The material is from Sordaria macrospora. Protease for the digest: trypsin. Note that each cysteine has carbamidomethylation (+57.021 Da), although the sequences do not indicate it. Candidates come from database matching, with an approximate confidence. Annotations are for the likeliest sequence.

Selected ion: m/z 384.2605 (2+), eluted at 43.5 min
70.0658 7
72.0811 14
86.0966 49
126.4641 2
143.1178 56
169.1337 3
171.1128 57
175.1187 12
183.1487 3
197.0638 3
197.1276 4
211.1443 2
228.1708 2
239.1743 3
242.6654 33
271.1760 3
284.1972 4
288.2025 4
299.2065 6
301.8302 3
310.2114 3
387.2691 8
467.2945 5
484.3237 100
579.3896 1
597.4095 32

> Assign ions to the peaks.
imm(P) 70.0658
imm(V) 72.0811
imm(L/I) 86.0966
a2 143.1178
int PV-CO 169.1337
b2 171.1128
y1 175.1187
int LP-CO 183.1487
int PV 197.1276
int LP 211.1443
y4^2 242.6654
y2-NH3 271.1760
b3 284.1972
y2 288.2025
y5^2 299.2065
int VLP 310.2114
y3 387.2691
y4-NH3 467.2945
y4 484.3237
y5 597.4095

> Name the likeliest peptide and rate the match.
1. AVLPVLR	secure, 99%

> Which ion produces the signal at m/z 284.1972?
Assignment for m/z 284.1972: b3, i.e. the first 3 residues (AVL), charge 1+.

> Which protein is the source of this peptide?
Uncharacterized protein (SMACR_02761, A0A8S8ZGV8), residues 128 to 134.